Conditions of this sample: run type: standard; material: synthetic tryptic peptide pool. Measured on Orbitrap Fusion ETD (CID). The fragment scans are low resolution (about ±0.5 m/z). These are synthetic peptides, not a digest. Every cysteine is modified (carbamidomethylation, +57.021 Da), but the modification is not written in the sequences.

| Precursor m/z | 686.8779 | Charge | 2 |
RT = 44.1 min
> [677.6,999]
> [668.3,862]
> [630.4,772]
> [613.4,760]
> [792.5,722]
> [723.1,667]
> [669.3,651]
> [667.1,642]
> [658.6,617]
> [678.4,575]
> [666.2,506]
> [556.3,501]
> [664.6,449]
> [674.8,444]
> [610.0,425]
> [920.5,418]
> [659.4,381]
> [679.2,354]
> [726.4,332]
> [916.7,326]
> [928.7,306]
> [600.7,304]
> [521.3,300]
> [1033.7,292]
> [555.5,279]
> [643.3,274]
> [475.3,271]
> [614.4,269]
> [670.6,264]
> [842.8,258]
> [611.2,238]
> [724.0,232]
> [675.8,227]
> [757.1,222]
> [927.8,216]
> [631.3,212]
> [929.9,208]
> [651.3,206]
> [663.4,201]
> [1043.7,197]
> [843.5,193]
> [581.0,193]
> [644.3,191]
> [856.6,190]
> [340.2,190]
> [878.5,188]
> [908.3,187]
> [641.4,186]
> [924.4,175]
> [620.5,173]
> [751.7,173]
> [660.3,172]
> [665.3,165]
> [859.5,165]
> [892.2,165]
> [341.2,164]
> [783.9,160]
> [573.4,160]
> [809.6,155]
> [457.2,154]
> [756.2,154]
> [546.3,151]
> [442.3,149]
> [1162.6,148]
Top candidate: LPELQLFQAEGK - 0.95
Mods: none | Formula: C63H101N15O19 | Monoisotopic mass: 1371.7398 Da | Intensity explained: 12% | Cleavages seen: 5 of 11 | Neutral mass: 1371.741 Da
Fragment assignments: 340.2 -> b3+, 630.4 -> y11++, 792.5 -> y7+, 920.5 -> y8+, 1033.7 -> y9+, 1162.6 -> y10+